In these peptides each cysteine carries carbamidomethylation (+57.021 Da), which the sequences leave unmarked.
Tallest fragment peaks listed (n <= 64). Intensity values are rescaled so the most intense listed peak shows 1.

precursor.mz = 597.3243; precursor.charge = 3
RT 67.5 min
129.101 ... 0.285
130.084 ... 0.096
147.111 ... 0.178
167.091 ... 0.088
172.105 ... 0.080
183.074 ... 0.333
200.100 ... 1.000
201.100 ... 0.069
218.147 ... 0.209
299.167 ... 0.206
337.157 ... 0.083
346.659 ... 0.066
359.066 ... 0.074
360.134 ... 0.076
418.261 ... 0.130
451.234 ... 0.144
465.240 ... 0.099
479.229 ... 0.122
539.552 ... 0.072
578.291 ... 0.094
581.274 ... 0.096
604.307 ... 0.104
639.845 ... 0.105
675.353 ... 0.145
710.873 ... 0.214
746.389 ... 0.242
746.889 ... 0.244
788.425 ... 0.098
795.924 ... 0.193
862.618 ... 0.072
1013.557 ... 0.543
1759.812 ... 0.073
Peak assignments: 147.111 [y1], 218.147 [y2], 418.261 [y4], 1013.557 [y10], 675.353 [y14^2], 710.873 [y15^2], 746.389 [y16^2], 795.924 [y17^2], 200.100 [b2], 299.167 [b3], 129.101 [y1-H2O], 130.084 [y1-NH3], 183.074 [b2-NH3], 172.105 [a2], 337.157 [int. AAGH], 746.889 [y16^2 M+1]
Candidate: AQVAAAAGHPQIAADSLAK
Conf.: secure, 99%
Competing matches: none found
Modified residues: none
Explained intensity: 74%
Neutral mass: 1788.951 Da
Residues the ladder does not order: A1-Q2, A6-H9, P10-D15, S16-L17

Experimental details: RNA-centric pull-down of plant proteins with RNA fragment baits; proteomic LC-MS/MS on an Orbitrap Exploris 480. Sample details: organism: Nicotiana benthamiana. The digestion used trypsin. Instrument: Orbitrap Exploris 480 (fragmentation by HCD).